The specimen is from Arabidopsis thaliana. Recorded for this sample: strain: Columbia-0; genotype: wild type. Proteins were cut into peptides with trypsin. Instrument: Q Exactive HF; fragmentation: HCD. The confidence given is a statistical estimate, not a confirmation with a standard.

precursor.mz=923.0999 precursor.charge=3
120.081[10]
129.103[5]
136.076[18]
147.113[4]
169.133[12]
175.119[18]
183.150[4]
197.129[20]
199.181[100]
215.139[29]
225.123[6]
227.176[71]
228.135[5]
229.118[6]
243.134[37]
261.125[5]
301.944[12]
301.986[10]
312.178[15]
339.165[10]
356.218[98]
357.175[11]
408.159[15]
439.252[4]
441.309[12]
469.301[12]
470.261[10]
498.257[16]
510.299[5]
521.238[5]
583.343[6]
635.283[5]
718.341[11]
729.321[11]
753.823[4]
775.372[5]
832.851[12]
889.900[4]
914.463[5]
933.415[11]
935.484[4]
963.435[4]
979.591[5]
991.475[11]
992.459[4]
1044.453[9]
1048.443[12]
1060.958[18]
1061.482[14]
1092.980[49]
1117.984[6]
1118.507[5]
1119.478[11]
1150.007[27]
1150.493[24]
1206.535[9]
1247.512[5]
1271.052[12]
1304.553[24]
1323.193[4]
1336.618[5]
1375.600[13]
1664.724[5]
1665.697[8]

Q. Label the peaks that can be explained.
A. 175.119 [y1] | 312.178 [y2] | 498.257 [y3] | 933.415 [y6] | 1048.443 [y7] | 1119.478 [y8] | 1304.553 [y11] | 1375.600 [y12] | 753.823 [y13++] | 1664.724 [y15] | 832.851 [y15++] | 1044.453 [y18++] | 1092.980 [y19++] | 1150.007 [y20++] | 1206.535 [y21++] | 1271.052 [y22++] | 227.176 [b2] | 356.218 [b3] | 469.301 [b4] | 583.343 [b5] | 199.181 [a2] | 441.309 [a4] | 215.139 [int IE-CO] | 225.123 [int IE-H2O] | 228.135 [int IN] | 243.134 [int IE] | 261.125 [int PY] | 339.165 [int EIN-H2O] | 357.175 [int EIN] | 408.159 [int PYM(ox)] | 470.261 [int IEIN] | 120.081 [immonium F] | 136.076 [immonium Y]

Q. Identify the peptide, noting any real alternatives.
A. IIEINPYM(ox)LGTMAGGAADC(cam)QFWHR
Match probability: 99%

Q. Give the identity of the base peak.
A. Ion: a2. m/z: 199.181. Corresponds to the first 2 residues (II), charge 1+, minus CO.

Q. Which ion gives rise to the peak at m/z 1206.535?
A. The peak at m/z 1206.535 is assigned to y21++, which represents the last 21 residues (INPYMLGTMAGGAADCQFWHR), charge 2+.

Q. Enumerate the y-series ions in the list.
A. y1, y2, y3, y6, y7, y8, y11, y12, y13, y15, y18, y19, y20, y21 and y22.